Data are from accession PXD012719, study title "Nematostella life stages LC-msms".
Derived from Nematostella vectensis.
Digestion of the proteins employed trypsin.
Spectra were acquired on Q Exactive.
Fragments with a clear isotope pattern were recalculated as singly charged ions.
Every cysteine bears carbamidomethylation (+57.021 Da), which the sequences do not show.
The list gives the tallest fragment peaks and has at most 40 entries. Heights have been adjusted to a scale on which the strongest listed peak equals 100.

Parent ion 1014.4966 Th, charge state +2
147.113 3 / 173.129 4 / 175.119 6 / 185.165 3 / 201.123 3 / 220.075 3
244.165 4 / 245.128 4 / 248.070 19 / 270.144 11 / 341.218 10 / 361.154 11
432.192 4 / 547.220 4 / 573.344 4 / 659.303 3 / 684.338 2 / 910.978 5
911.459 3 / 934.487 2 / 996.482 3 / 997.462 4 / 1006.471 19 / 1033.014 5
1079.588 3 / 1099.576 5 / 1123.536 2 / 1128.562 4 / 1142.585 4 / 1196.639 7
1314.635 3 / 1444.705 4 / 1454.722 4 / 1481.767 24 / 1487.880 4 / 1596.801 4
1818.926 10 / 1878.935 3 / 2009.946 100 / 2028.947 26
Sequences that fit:
* SCLADPSTPFYLYTAPPK | almost certain, 99%
Error: +3.8 ppm | Bond coverage: 9 of 17 | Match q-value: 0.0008 | Protein: UBX domain-containing protein (NEMVEDRAFT_v1g236653, A7RUJ0) | Species: Nematostella vectensis | Neutral mass: 2026.979 Da
Peak assignments:
- 147.113: y(1)
- 244.165: y(2)
- 341.218: y(3)
- 1099.576: y(9)
- 1196.639: y(10)
- 1481.767: y(13)
- 1596.801: y(14)
- 248.070: b(2)
- 361.154: b(3)
- 432.192: b(4)
- 547.220: b(5)
- 220.075: a(2)
- 270.144: int TAP
- 684.338: int PFYLY